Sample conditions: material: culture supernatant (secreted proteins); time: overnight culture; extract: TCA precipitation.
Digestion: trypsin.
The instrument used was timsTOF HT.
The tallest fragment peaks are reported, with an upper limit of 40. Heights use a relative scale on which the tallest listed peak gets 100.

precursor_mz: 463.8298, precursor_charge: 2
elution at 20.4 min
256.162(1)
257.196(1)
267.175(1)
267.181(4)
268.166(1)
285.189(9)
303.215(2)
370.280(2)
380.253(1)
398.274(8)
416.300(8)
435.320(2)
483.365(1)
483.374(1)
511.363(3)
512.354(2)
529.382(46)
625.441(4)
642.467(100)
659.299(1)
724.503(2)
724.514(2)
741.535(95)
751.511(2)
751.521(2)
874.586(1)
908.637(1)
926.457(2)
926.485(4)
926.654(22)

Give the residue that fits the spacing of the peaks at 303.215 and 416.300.
Peak-to-peak difference 113.085; matches leucine or isoleucine (L/I), residue mass 113.084.

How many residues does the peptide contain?
Residue count: 8.

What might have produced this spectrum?
GKVIIIKR - very high

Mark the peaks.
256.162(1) none
257.196(1) a3
267.175(1) none
267.181(4) b3-H2O
268.166(1) b3-NH3
285.189(9) b3
303.215(2) y2
370.280(2) a4
380.253(1) none
398.274(8) b4
416.300(8) y3
435.320(2) y7++
483.365(1) a5
483.374(1) none
511.363(3) b5
512.354(2) y4-NH3
529.382(46) y4
625.441(4) y5-NH3
642.467(100) y5
659.299(1) none
724.503(2) y6-NH3
724.514(2) none
741.535(95) y6
751.511(2) none
751.521(2) none
874.586(1) none
908.637(1) none
926.457(2) none
926.485(4) none
926.654(22) p

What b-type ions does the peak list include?
b3, b4 and b5.

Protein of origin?
1-phosphatidylinositol phosphodiesterase (D1632_04085, A0A3M7LGE2), residues 195 to 202 (shared; other genes: 1).